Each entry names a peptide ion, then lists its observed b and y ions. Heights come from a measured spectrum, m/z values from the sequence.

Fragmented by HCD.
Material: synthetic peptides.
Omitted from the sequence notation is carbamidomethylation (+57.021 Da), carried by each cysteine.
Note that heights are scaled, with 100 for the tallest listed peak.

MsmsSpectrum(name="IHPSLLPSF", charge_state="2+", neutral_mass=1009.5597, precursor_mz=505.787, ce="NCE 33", mz=[845.488, 661.403, 548.319, 435.235, 350.171, 253.118, 251.150, 166.086], intensity=[10, 100, 38, 9, 94, 35, 73, 89], assignment=["b8", "b6", "b5", "b4", "y3", "y2", "b2", "y1"])

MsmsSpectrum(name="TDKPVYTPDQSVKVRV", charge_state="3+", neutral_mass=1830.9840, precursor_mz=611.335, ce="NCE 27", mz=[1291.700, 1128.637, 1027.589, 1017.489, 930.537, 815.510, 808.462, 805.409, 779.909, 744.414, 704.361, 695.888, 687.451, 646.354, 600.419, 564.822, 541.298, 514.298, 501.351, 408.259, 373.256, 345.177, 344.229, 274.187, 217.082], intensity=[4, 3, 13, 2, 1, 3, 2, 4, 3, 100, 3, 7, 5, 15, 3, 8, 3, 17, 5, 7, 2, 8, 2, 2, 3], assignment=["y11", "y10", "y9", "b9", "y8", "y7", "y14++", "b7", "b14++", "y13++", "b6", "y12++", "y6", "y11++", "y5", "y10++", "b5", "y9++", "y4", "y7++", "y3", "b3", "y6++", "y2", "b2"])

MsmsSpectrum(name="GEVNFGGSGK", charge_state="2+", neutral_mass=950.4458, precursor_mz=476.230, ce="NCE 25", mz=[765.389, 666.321, 552.278, 547.251, 405.209, 400.183, 383.198, 348.188, 291.166, 286.140, 204.134, 187.071], intensity=[76, 100, 47, 5, 39, 4, 30, 5, 3, 16, 3, 61], assignment=["y8", "y7", "y6", "b5", "y5", "b4", "y8++", "y4", "y3", "b3", "y2", "b2"])

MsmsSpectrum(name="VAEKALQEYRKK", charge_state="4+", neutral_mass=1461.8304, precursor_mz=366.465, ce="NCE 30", mz=[1035.595, 964.557, 851.473, 723.415, 646.870, 594.372, 582.348, 518.301, 482.782, 455.261, 439.582, 431.582, 431.309, 428.250, 426.240, 388.568, 362.211, 297.690, 275.208, 171.113, 147.113], intensity=[11, 10, 25, 35, 21, 29, 100, 88, 34, 59, 45, 4, 10, 2, 29, 11, 2, 20, 4, 9, 12], assignment=["y8", "y7", "y6", "y5", "y10++", "y4", "y9++", "y8++", "y7++", "y11+++", "b11+++", "y10+++", "y3", "b4", "y6++", "y9+++", "y5++", "y4++", "y2", "b2", "y1"])

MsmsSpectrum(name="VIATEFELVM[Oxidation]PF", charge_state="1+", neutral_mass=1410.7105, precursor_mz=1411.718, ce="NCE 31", mz=[1002.551, 903.482, 790.398, 661.356, 514.287, 410.174, 284.197, 263.139, 213.160], intensity=[17, 53, 100, 18, 33, 29, 12, 30, 11], assignment=["b9", "b8", "b7", "b6", "b5", "y3", "b3", "y2", "b2"])

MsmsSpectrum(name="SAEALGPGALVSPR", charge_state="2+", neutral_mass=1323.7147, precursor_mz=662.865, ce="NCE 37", mz=[1166.653, 1037.610, 966.573, 853.489, 796.468, 699.415, 642.393, 571.356, 529.262, 472.240, 458.272, 398.737, 359.204, 359.156, 288.119, 272.172, 175.119, 159.076], intensity=[2, 10, 24, 100, 58, 8, 5, 9, 1, 2, 8, 6, 13, 23, 37, 8, 5, 32], assignment=["y12", "y11", "y10", "y9", "y8", "y7", "y6", "y5", "b6", "b5", "y4", "y8++", "y3", "b4", "b3", "y2", "y1", "b2"])

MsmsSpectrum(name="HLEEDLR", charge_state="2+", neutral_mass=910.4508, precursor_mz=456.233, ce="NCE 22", mz=[774.399, 737.346, 661.315, 624.262, 532.273, 509.235, 403.230, 380.193, 288.203, 251.150, 175.119], intensity=[21, 2, 34, 79, 4, 1, 2, 3, 100, 31, 2], assignment=["y6", "b6", "y5", "b5", "y4", "b4", "y3", "b3", "y2", "b2", "y1"])